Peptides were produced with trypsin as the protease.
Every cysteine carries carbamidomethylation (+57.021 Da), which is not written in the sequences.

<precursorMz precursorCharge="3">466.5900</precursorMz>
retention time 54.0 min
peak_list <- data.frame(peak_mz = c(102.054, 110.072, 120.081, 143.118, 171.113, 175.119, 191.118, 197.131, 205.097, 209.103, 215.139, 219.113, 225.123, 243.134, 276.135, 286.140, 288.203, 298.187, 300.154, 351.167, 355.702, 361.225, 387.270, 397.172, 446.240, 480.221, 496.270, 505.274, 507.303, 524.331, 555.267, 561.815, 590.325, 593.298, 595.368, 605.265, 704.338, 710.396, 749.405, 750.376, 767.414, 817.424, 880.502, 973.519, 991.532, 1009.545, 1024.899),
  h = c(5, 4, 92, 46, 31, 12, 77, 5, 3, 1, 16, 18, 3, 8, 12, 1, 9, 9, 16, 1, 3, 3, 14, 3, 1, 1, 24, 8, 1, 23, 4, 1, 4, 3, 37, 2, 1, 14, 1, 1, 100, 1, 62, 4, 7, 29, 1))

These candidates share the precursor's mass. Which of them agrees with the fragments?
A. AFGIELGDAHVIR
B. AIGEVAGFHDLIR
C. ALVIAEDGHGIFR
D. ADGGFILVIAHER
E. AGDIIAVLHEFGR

The answer is A. Matched b and y ion counts: 16 for A, 2 for B, 1 for C, 1 for D and 1 for E.

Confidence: 0.99
Peaks accounted for: imm(E) at 102.054, imm(H) at 110.072, imm(F) at 120.081, internal GI-CO at 143.118, internal GI at 171.113, y1 at 175.119, a2 at 191.118, internal FG at 205.097, internal AH at 209.103, internal IE-CO at 215.139, b2 at 219.113, internal IE-H2O at 225.123, internal IE at 243.134, b3 at 276.135, internal LGD at 286.140, y2 at 288.203, y5 2+ at 298.187, internal GIE at 300.154, y6 2+ at 355.702, y3 at 387.270, y9-H2O 2+ at 496.270, y9 2+ at 505.274, y4-NH3 at 507.303, y4 at 524.331, y10 2+ at 561.815, y11 2+ at 590.325, y5 at 595.368, y6 at 710.396, y7-H2O at 749.405, y7 at 767.414, y8 at 880.502, y9-H2O at 991.532, y9 at 1009.545